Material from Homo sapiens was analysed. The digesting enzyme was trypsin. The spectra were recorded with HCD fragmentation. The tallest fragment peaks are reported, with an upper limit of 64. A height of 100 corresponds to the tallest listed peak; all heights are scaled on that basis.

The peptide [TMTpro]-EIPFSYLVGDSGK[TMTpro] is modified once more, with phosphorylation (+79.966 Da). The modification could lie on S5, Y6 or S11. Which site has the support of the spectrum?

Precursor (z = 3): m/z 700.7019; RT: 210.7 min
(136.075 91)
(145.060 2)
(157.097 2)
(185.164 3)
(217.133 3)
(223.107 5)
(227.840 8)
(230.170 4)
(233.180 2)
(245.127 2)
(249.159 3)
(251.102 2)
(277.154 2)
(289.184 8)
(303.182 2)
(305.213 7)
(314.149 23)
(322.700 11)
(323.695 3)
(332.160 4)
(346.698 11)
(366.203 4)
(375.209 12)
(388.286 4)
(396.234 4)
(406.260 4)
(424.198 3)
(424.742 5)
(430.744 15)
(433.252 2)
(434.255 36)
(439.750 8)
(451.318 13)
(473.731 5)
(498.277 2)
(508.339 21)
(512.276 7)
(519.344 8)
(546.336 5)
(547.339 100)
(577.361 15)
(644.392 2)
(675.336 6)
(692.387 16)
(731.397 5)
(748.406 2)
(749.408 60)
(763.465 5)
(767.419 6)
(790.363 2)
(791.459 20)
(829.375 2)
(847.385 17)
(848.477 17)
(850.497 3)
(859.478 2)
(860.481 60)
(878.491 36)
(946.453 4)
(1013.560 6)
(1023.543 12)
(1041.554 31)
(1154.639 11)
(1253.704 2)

y5 at 847.385, b6 at 1041.554 and b7 at 1154.639 can be matched with the modification on S11, but not with it on Y6. y5 at 847.385, b5 at 878.491 and b6 at 1041.554 can be matched with the modification on S11, but not with it on S5. The site is S11, that is, [TMTpro]-EIPFSYLVGDS[Phospho]GK[TMTpro].

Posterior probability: 99%
Assigned peaks: 451.32 y1, 508.34 y2, 675.34 y3, 790.36 y4, 847.39 y5, 424.20 y5^2, 946.45 y6, 473.73 y6^2, 434.26 b1, 547.34 b2, 644.39 b3, 791.46 b4, 878.49 b5, 1041.55 b6, 1154.64 b7, 1253.70 b8, 577.36 y3-H3PO4, 289.18 y3-H3PO4^2, 692.39 y4-H3PO4, 346.70 y4-H3PO4^2, 749.41 y5-H3PO4, 829.38 y5-H2O, 375.21 y5-H3PO4^2, 848.48 y6-H3PO4, 424.74 y6-H3PO4^2, 860.48 b5-H2O, 1023.54 b6-H2O, 406.26 a1, 519.34 a2, 763.47 a4, 850.50 a5, 1013.56 a6, 157.10 internal-VG, 217.13 internal-PF-CO, 223.11 internal-SY-CO, 245.13 internal-PF, 249.16 internal-YL-CO, 251.10 internal-SY, 277.15 internal-YL, 314.15 internal-PFS-H2O, 332.16 internal-PFS, 136.08 imm Y, 305.21 whole tag